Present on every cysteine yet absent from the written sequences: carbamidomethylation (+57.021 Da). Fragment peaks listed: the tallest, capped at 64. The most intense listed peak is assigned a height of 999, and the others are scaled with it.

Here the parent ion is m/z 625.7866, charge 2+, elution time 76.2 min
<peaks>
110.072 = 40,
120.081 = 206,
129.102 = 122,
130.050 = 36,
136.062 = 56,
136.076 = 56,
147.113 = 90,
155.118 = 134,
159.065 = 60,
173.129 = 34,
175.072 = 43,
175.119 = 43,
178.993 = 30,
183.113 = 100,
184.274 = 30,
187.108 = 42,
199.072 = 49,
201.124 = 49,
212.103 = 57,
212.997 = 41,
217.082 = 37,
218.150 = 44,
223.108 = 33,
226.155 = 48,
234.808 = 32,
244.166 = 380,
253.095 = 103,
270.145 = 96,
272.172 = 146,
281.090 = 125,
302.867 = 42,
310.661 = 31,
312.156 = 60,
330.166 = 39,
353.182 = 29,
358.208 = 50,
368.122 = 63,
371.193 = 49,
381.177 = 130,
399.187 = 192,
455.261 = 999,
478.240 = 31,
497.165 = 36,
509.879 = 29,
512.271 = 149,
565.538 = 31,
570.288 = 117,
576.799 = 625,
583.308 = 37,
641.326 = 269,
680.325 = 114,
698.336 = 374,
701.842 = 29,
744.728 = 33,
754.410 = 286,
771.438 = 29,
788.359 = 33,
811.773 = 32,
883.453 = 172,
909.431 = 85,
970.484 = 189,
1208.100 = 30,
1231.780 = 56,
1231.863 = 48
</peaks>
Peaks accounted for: 147.11 (y1 +K), 244.17 (y2 +P), 358.21 (y3 +N), 455.26 (y4 +P), 570.29 (y5 +D), 641.33 (y6 +A), 754.41 (y7 +L), 883.45 (y8 +E), 970.48 (y9 +S), 281.09 (b2 +S[Phospho]L), 368.12 (b3 +S), 497.17 (b4 +E), 129.10 (y1-18), 226.16 (y2-18), 183.11 (b2-98), 270.15 (b3-98), 399.19 (b4-98), 512.27 (b5-98), 583.31 (b6-98), 698.34 (b7-98), 909.43 (b9-98), 253.10 (a2), 576.80 (precursor-98^2), 173.13 (LS-28 internal), 199.07 (SE-18 internal), 201.12 (LS internal), 212.10 (PN internal), 217.08 (SE internal), 312.16 (LSE-18 internal), 330.17 (LSE internal)
ID: S[Phospho]LSELADPNPK [0.99]
Molecular formula: C50H84N13O22P | Theoretical neutral mass: 1249.5591 Da | Error: -0.4 ppm | Explained intensity: 73% | Bond coverage: 9 of 10 | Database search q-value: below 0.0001 | Taxon: Homo sapiens | Neutral mass: 1249.559 Da | Order not shown by the fragments: S1-L2

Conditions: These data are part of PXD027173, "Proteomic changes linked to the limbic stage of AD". Sampled organism(s): Homo sapiens. Proteins were subjected to digestion with trypsin. How were the spectra acquired? On Q Exactive HF, using HCD.